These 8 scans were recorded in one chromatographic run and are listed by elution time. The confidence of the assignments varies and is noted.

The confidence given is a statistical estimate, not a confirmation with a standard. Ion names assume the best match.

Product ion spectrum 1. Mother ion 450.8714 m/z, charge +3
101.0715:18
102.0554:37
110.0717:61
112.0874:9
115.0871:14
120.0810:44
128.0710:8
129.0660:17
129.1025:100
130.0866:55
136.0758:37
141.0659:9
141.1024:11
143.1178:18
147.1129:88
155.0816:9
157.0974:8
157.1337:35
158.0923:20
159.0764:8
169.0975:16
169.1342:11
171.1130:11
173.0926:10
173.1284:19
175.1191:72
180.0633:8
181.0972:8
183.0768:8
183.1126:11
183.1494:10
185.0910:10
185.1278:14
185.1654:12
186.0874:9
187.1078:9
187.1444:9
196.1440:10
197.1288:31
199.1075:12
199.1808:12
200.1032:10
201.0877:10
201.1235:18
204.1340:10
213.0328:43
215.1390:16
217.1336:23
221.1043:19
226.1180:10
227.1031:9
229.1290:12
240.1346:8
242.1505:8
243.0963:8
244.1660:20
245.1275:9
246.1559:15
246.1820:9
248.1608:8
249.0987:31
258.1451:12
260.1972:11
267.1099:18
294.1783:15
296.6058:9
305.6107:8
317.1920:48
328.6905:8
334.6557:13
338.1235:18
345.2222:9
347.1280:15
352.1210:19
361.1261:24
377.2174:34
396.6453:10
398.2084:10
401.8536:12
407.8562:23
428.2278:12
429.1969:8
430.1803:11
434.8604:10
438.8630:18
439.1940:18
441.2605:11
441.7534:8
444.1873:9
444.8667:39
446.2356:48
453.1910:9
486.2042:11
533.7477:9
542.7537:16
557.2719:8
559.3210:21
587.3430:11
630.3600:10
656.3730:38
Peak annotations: 175.1191 -> y1 +R | 246.1559 -> y2 +A | 317.1920 -> y3 +A | 446.2356 -> y4 +E | 559.3210 -> y5 +L | 630.3600 -> y6 +A | 486.2042 -> y9 2+ +SSE[Cation:Ca] | 542.7537 -> y10 2+ +L | 407.8562 -> y11 3+ +H | 267.1099 -> b2 +EH | 361.1261 -> b6 2+ | 396.6453 -> b7 2+ +A | 453.1910 -> b8 2+ +L | 158.0923 -> y1-NH3 | 229.1290 -> y2-NH3 | 428.2278 -> y4-H2O | 533.7477 -> y10-H2O 2+ | 249.0987 -> b2-H2O | 352.1210 -> b6-H2O 2+ | 444.1873 -> b8-H2O 2+ | 102.0554 -> a1 | 444.8667 -> parent-H2O 3+ | 110.0717 -> immonium H | 112.0874 -> immonium R-NH3
Best hit: EHLSSEALEAAR plus a calcium ion in place of two protons (+37.947 Da), site not determined [0.90]

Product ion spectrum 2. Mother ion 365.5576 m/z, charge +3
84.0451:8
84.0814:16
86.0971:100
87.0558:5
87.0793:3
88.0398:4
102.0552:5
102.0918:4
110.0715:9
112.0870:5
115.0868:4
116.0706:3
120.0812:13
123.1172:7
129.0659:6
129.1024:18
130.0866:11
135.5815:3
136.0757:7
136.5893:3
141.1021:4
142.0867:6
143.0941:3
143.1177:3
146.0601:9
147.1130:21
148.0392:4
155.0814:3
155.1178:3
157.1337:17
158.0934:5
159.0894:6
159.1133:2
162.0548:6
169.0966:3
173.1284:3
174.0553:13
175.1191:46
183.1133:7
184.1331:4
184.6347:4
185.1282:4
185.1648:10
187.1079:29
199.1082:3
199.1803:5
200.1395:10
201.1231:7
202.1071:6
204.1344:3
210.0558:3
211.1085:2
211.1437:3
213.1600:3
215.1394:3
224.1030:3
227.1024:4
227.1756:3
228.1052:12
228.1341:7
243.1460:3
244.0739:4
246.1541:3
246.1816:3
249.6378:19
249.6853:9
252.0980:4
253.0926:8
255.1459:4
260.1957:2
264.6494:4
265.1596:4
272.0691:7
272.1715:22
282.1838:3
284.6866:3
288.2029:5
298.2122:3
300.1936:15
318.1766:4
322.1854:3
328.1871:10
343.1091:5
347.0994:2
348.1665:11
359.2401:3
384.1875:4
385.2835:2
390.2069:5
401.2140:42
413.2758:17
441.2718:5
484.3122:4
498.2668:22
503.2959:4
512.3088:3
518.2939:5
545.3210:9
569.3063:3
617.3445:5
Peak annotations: 175.1191 -> y1 +R | 401.2140 -> y3 +PE | 498.2668 -> y4 +P | 249.6378 -> y4 2+ | 569.3063 -> y5 +A | 228.1341 -> y6 3+ +I | 300.1936 -> b2 +IK[Carboxymethyl] | 413.2758 -> b3 +I | 158.0934 -> y1-NH3 | 384.1875 -> y3-NH3 | 282.1838 -> b2-H2O | 142.0867 -> b2-NH3 2+ | 385.2835 -> a3 | 298.2122 -> internal IIA | 484.3122 -> internal K[Carboxymethyl]IIA | 84.0451 -> immonium E-H2O | 86.0971 -> immonium L/I | 102.0552 -> immonium E | 112.0870 -> immonium R-NH3
Best hit: IK[Carboxymethyl]IIAPPER [0.75]

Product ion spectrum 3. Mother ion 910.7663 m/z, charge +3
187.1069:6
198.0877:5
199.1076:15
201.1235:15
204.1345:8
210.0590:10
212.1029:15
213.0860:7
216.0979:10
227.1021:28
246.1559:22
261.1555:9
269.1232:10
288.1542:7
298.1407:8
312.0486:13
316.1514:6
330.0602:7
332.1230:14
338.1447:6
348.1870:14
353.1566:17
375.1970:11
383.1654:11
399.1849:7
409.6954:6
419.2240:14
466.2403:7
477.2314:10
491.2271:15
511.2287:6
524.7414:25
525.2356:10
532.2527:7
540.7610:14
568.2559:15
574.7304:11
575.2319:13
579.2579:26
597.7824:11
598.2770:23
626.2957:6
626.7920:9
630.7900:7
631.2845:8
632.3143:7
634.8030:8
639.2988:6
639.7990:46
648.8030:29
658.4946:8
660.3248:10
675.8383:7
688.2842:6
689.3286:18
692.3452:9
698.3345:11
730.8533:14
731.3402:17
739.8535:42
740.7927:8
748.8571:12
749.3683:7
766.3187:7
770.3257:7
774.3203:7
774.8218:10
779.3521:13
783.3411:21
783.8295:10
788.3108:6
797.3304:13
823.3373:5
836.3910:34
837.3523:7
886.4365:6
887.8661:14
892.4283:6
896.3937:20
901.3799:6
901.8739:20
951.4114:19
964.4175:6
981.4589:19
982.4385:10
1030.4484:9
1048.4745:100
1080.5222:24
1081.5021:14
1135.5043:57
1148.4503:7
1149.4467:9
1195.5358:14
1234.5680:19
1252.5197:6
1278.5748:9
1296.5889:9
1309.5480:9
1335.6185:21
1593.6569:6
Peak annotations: 204.1345 -> y2 +GK | 261.1555 -> y3 +G | 348.1870 -> y4 +S | 419.2240 -> y5 +A | 579.2579 -> y6 +C[Carbamidomethyl] | 692.3452 -> y7 +L | 836.3910 -> y9 +GS | 951.4114 -> y10 +D | 1048.4745 -> y11 +P | 524.7414 -> y11 2+ | 1135.5043 -> y12 +S | 568.2559 -> y12 2+ | 1234.5680 -> y13 +V | 1335.6185 -> y14 +T | 216.0979 -> b2 +TN | 353.1566 -> b3 +H | 466.2403 -> b4 +I | 660.3248 -> b6 +GH | 409.6954 -> b8 2+ +TG | 981.4589 -> b9 +Y | 491.2271 -> b9 2+ | 1080.5222 -> b10 +V | 540.7610 -> b10 2+ | 1195.5358 -> b11 +N[Deamidated] | 598.2770 -> b11 2+ | 1296.5889 -> b12 +T | 648.8030 -> b12 2+ | 698.3345 -> b13 2+ +V | 748.8571 -> b14 2+ +T | 187.1069 -> y2-NH3 | 1030.4484 -> y11-H2O | 198.0877 -> b2-H2O | 964.4175 -> b9-NH3 | 532.2527 -> b10-NH3 2+ | 1278.5748 -> b12-H2O | 639.7990 -> b12-H2O 2+ | 689.3286 -> b13-H2O 2+ | 739.8535 -> b14-H2O 2+ | 201.1235 -> internal TV | 213.0860 -> internal PD | 288.1542 -> internal TVS | 298.1407 -> internal VN[Deamidated]T-H2O | 316.1514 -> internal VN[Deamidated]T | 399.1849 -> internal VSPD
Best hit: TNHIGHTGYVN[Deamidated]TVTVSPDGSLC[Carbamidomethyl]ASGGK [0.98]
Modified residues: deamidation on N11 and carbamidomethylation on C22

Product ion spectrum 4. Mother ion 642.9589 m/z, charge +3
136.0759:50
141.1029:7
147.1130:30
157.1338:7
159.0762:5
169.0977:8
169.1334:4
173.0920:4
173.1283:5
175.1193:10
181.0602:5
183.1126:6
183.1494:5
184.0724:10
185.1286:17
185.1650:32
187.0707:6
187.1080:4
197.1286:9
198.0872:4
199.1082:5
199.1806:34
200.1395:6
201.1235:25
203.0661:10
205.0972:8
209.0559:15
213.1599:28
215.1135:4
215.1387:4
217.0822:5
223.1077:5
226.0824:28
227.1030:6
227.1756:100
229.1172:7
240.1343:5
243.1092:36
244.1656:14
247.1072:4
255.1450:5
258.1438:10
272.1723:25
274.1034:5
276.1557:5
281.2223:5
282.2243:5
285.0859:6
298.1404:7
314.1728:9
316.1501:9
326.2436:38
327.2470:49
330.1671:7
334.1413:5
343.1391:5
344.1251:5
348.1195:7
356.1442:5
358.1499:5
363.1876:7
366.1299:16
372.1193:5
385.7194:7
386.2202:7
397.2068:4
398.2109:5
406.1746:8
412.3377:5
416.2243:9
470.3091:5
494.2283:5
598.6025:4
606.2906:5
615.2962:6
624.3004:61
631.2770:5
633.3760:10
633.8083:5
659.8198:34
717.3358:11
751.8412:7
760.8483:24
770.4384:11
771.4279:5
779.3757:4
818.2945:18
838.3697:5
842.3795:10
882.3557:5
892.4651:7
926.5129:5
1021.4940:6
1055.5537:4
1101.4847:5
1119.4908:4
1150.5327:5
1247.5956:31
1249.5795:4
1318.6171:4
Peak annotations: 147.1130 -> y1 +K | 276.1557 -> y2 +E | 363.1876 -> y3 +S | 494.2283 -> y4 +M | 779.3757 -> y6 +RE | 892.4651 -> y7 +I | 1021.4940 -> y8 +E | 1150.5327 -> y9 +E | 1247.5956 -> y10 +P | 624.3004 -> y10 2+ | 659.8198 -> y11 2+ +A | 717.3358 -> y12 2+ +D | 760.8483 -> y13 2+ +S | 842.3795 -> y14 2+ +Y | 243.1092 -> b2 +NQ | 406.1746 -> b3 +Y | 258.1438 -> y2-H2O | 173.0920 -> y3-H2O 2+ | 615.2962 -> y10-H2O 2+ | 751.8412 -> y13-H2O 2+ | 226.0824 -> b2-NH3 | 215.1135 -> a2 | 274.1034 -> internal SDA | 298.1404 -> internal APE | 348.1195 -> internal YSD-H2O | 356.1442 -> internal PEE | 366.1299 -> internal YSD | 136.0759 -> immonium Y
Best hit: NQYSDAPEEIREMSEK via the M+1 peak [0.99]
Modified residues: none

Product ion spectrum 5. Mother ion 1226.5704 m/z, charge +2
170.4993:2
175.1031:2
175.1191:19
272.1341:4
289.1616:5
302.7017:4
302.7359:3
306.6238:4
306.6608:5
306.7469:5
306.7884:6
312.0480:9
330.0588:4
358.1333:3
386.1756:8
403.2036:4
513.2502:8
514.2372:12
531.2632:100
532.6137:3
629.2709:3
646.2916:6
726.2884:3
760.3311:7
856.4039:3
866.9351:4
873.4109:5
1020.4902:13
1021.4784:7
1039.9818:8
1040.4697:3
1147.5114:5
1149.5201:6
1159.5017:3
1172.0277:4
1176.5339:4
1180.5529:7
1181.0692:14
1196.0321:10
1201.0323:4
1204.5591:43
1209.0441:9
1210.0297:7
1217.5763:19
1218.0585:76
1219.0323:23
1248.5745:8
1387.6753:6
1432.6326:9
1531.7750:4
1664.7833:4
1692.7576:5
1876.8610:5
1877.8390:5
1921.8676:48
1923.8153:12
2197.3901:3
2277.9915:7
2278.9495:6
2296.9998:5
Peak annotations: 175.1191 -> y1 +R | 289.1616 -> y2 +N | 403.2036 -> y3 +N | 531.2632 -> y4 +Q | 646.2916 -> y5 +D | 760.3311 -> y6 +N | 873.4109 -> y7 +I | 1020.4902 -> y8 +F | 1149.5201 -> y9 +E | 1248.5745 -> y10 +V | 866.9351 -> y14 2+ | 1039.9818 -> y17 2+ +GQ[Deamidated]C[Carbamidomethyl] | 1147.5114 -> y19 2+ +SQ | 1204.5591 -> b11 | 1432.6326 -> b13 +VE | 1921.8676 -> b17 | 2277.9915 -> b20 +QNN | 272.1341 -> y2-NH3 | 386.1756 -> y3-NH3 | 513.2502 -> y4-H2O | 514.2372 -> y4-NH3 | 629.2709 -> y5-NH3 | 856.4039 -> y7-NH3 | 1387.6753 -> y11-NH3 | 1176.5339 -> a11 | 1217.5763 -> parent-H2O 2+ | 1218.0585 -> parent-NH3 2+ | 358.1333 -> internal NDQ
Best hit: TGSQGQ[Deamidated]C[Carbamidomethyl]TQVRVEFINDQNNR [0.50] or TGSQGQC[Carbamidomethyl]TQ[Deamidated]VRVEFINDQNNR [0.45]

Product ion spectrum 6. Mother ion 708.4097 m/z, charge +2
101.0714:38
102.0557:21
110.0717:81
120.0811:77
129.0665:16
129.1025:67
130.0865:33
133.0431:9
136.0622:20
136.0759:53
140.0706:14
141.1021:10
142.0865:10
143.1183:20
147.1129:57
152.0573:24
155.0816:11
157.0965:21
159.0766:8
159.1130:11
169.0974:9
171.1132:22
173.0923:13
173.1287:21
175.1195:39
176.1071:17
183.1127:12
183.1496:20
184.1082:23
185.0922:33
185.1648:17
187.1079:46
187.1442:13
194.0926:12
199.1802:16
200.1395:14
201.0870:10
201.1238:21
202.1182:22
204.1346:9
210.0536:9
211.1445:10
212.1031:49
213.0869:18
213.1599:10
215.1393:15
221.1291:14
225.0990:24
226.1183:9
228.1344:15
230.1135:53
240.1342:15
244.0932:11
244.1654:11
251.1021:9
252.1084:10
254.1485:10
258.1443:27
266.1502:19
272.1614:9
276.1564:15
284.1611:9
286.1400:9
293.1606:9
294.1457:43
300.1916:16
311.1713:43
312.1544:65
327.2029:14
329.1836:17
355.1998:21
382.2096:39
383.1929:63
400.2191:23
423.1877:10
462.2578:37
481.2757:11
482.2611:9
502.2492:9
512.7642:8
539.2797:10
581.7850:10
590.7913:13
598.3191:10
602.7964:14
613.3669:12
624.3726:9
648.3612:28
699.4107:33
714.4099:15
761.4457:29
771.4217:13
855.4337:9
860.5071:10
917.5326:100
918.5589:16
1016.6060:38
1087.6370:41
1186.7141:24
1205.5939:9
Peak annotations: 147.1129 -> y1 +K | 276.1564 -> y2 +E | 462.2578 -> y4 +SV | 648.3612 -> y5 +K[Carboxymethyl] | 761.4457 -> y6 +I | 860.5071 -> y7 +V | 917.5326 -> y8 +G | 1016.6060 -> y9 +V | 1087.6370 -> y10 +A | 1186.7141 -> y11 +V | 230.1135 -> b2 +QT | 329.1836 -> b3 +V | 400.2191 -> b4 +A | 129.1025 -> y1-H2O | 130.0865 -> y1-NH3 | 258.1443 -> y2-H2O | 212.1031 -> b2-H2O | 213.0869 -> b2-NH3 | 311.1713 -> b3-H2O | 312.1544 -> b3-NH3 | 382.2096 -> b4-H2O | 383.1929 -> b4-NH3 | 481.2757 -> b5-H2O | 482.2611 -> b5-NH3 | 539.2797 -> b6-NH3 | 101.0714 -> a1 | 202.1182 -> a2 | 699.4107 -> parent-H2O 2+ | 143.1183 -> internal VA-CO | 157.0965 -> internal VG | 159.1130 -> internal SV-CO | 169.0974 -> internal SV-H2O | 171.1132 -> internal VA | 173.1287 -> internal TV-CO | 183.1127 -> internal TV-H2O | 185.1648 -> internal VI-CO | 187.1079 -> internal SV | 201.1238 -> internal TV | 213.1599 -> internal VI | 228.1344 -> internal AVG | 254.1485 -> internal TVA-H2O | 272.1614 -> internal TVA | 300.1916 -> internal IK[Carboxymethyl] | 327.2029 -> internal VAVG | 502.2492 -> internal K[Carboxymethyl]SVE | 102.0557 -> immonium E
Best hit: QTVAVGVIK[Carboxymethyl]SVEK [0.75]

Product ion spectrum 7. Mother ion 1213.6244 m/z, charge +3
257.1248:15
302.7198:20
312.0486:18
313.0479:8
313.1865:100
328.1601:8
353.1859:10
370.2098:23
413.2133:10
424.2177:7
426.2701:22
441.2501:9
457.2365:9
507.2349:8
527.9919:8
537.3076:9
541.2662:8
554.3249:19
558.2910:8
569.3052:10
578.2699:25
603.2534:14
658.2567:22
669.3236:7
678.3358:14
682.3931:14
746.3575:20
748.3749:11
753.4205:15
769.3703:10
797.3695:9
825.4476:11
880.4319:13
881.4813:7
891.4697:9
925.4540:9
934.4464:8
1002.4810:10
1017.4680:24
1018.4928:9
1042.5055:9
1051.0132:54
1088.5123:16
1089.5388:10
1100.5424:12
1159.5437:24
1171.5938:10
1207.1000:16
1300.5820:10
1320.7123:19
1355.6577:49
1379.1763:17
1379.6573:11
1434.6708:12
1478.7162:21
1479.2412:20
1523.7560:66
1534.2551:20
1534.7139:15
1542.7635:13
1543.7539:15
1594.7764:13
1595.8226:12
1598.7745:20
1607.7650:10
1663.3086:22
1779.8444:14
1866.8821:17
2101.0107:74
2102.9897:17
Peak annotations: 413.2133 -> y3 +HEK | 541.2662 -> y4 +Q | 669.3236 -> y5 +Q | 1017.4680 -> y9 | 1088.5123 -> y10 +A | 1159.5437 -> y11 +A | 1355.6577 -> y13 +PV | 678.3358 -> y13 2+ | 1523.7560 -> y15 +PA | 1594.7764 -> y16 +A | 1779.8444 -> y19 +GGA | 1866.8821 -> y20 +S | 1002.4810 -> y21 2+ +H | 2101.0107 -> y22 +P | 1051.0132 -> y22 2+ | 1100.5424 -> y23 2+ +V | 1171.5938 -> y25 2+ +AA | 1207.1000 -> y26 2+ +A | 1379.1763 -> y30 2+ | 1478.7162 -> y32 2+ +AQ | 1542.7635 -> y33 2+ +Q | 1663.3086 -> y35 2+ +IQ | 313.1865 -> b3 +LAQ | 426.2701 -> b4 +I | 554.3249 -> b5 +Q | 682.3931 -> b6 +Q | 753.4205 -> b7 +A | 881.4813 -> b8 +Q | 925.4540 -> y20-NH3 2+ | 1042.5055 -> y22-NH3 2+ | 1434.6708 -> y31-NH3 2+ | 1534.2551 -> y33-NH3 2+ | 537.3076 -> b5-NH3 | 257.1248 -> internal QQ | 328.1601 -> internal QQA | 370.2098 -> internal QIQ
Best hit: LAQIQQAQTSGVAAAVPHSGGAAPAPVAAGGSFQQHEK via the M+1 peak [0.99]
Modified residues: none

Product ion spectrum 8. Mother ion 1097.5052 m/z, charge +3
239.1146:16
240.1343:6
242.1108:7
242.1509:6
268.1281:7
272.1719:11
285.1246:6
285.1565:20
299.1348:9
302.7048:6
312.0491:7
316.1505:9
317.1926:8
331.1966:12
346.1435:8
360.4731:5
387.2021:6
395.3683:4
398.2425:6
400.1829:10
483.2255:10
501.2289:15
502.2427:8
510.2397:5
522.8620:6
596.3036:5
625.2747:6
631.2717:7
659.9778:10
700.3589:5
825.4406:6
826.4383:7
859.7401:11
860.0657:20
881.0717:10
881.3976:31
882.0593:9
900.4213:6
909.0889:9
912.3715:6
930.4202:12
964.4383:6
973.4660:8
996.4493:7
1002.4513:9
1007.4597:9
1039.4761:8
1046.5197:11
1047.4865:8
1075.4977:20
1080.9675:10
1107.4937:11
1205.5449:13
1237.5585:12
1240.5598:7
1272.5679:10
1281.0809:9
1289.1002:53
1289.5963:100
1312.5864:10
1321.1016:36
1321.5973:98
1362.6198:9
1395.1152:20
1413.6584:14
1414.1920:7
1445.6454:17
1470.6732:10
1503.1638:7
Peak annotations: 317.1926 -> y3 +AAR | 973.4660 -> y17 2+ | 1107.4937 -> y19 2+ +HM | 1272.5679 -> y22 2+ +AC[Carbamidomethyl]V | 1321.1016 -> y23 2+ +P | 285.1565 -> b3 +ANV | 400.1829 -> b4 +D | 501.2289 -> b5 +T | 1075.4977 -> b10 | 964.4383 -> y17-H2O 2+ | 1289.1002 -> y23-CH4SO 2+ | 1312.5864 -> y23-NH3 2+ | 268.1281 -> b3-NH3 | 483.2255 -> b5-H2O | 631.2717 -> b6-NH3 | 1047.4865 -> a10 | 1289.5963 -> y23-CH4SO 2+ isotope | 1321.5973 -> y23 2+ isotope
Best hit: ANVDTFPAC[Carbamidomethyl]VHMM[Oxidation]SNEREHLSSEALEAAR via the M+2 peak [0.40] or ANVDTFPAC[Carbamidomethyl]VHMM[Oxidation]SN[Deamidated]EREHLSSEALEAAR via the M+1 peak [0.25] or ANVDTFPAC[Carbamidomethyl]VHM[Oxidation]MSNEREHLSSEALEAAR via the M+2 peak [0.15]

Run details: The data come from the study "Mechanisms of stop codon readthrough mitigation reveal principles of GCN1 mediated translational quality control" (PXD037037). The study's record names Caenorhabditis elegans and Homo sapiens. Worm lysates were used for GFP-Trap or UV-crosslinked biotinylated-probe mRNA pull-down. Bound proteins were digested on-bead with the iST kit (trypsin) and measured label-free on a Q Exactive HF. The proteins had been digested by trypsin. Peptides were fragmented with HCD and the spectra were recorded on Q Exactive HF.